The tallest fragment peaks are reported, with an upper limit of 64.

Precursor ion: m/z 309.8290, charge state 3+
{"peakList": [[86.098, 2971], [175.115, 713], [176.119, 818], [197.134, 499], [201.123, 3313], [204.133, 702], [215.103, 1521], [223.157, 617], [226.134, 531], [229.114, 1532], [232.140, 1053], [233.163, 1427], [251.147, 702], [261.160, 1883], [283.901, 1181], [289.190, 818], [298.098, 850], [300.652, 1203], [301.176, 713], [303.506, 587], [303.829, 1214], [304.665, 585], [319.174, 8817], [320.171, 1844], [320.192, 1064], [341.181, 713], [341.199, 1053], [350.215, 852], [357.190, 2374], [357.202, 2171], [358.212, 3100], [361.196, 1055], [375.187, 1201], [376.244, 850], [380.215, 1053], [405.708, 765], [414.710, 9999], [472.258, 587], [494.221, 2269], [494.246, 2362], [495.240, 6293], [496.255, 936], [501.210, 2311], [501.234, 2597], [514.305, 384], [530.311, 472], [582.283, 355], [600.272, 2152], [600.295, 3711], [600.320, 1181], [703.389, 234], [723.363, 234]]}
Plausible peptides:
* VDLVC[Carbamidomethyl]HGK | 99%
Modifications: carbamidomethylation on C5
Molecular formula: C39H66N12O12S
Calculated mass: 926.4644 Da
Matched intensity: 32%
Cleavages seen: 6 of 7
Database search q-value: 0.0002
Organism: Homo sapiens
Residues whose order the peaks leave open: G7-K8
Interpreted peaks: 86.098 L/I immonium; 204.133 y2; 215.103 b2; 300.652 y5 2+; 303.829 prec-H2O 3+; 341.199 y3; 357.190 y6 2+; 405.708 y7-H2O 2+; 414.710 y7 2+; 501.234 y4; 600.295 y5

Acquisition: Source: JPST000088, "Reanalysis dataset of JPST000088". The sample derives from Homo sapiens. Raw data were re-searched with three search engines and a combined score under target-decoy FDR control. Runs are repeated analyses of the same fibroblast line, with no experimental groups. Protease: trypsin. Acquisition was done on TripleTOF 5600.